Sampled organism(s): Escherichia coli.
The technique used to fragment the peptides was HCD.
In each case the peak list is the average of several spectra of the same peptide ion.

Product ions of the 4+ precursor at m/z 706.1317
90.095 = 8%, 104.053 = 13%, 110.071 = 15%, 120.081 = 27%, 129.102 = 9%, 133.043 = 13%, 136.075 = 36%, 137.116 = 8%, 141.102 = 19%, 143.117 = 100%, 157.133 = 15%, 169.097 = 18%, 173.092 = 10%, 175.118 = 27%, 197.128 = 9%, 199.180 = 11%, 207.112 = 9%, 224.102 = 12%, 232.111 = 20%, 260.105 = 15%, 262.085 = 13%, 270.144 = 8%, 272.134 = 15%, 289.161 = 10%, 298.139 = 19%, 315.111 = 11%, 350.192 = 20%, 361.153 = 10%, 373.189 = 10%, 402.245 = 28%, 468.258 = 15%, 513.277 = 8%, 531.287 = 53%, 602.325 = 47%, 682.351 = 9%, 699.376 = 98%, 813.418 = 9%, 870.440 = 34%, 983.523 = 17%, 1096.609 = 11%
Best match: TVKAAAIC[+57.0215]AER[+10.0083]GIATCVLLGNPAEINR
Confidence in the match: 90%
Molecular formula: C113[13C]6H207N33[15N]4O37S2
Calculated monoisotopic mass: 2820.4978 Da
Share of listed intensity explained: 55%
Bond coverage: 10 of 26
Source protein: Phosphate acetyltransferase (pta, P0A9M8)
Protein positions: 417-443
Annotation: 133.043 Imm-C(cam), 141.102 PA-CO internal, 169.097 PA internal, 173.092 AT internal, 175.118 y1, 272.134 y2-NH3, 289.161 y2, 298.139 PAE internal, 350.192 y6^2, 402.245 y3, 513.277 y4-H2O, 531.287 y4, 602.325 y5, 682.351 y6-NH3, 699.376 y6, 813.418 y7, 870.440 y8, 983.523 y9, 1096.609 y10